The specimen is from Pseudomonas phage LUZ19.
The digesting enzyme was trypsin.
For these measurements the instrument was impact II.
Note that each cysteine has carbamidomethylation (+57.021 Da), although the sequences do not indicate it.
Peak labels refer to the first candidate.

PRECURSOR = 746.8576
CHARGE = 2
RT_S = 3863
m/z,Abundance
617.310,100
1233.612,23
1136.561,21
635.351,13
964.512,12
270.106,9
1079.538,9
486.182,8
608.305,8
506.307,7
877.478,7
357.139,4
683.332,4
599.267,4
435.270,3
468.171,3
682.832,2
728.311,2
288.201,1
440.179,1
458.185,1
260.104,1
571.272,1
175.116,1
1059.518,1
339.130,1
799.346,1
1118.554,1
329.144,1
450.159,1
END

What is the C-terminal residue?
Arginine, R.

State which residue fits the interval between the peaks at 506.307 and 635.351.
Here the gap is 129.044, a match for glutamate (E) with its residue mass of 129.043.

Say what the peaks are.
175.116 -> y1; 288.201 -> y2; 435.270 -> y3; 506.307 -> y4; 635.351 -> y5; 877.478 -> y7; 964.512 -> y8; 1079.538 -> y9; 1136.561 -> y10; 1233.612 -> y11; 617.310 -> y11 2+; 682.832 -> y12 2+; 260.104 -> b3; 1118.554 -> y10-H2O; 608.305 -> y11-H2O 2+; 357.139 -> internal-PGDS; 486.182 -> internal-PGDSE; 599.267 -> internal-PGDSEI

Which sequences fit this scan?
1) AGMPGDSEIEAFIR (0.99)

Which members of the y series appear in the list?
y1, y2, y3, y4, y5, y7, y8, y9, y10, y11 and y12.

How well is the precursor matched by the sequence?
The calculated m/z equals 746.8587; accordingly, the error equals -1.4 ppm.

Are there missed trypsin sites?
No site was missed.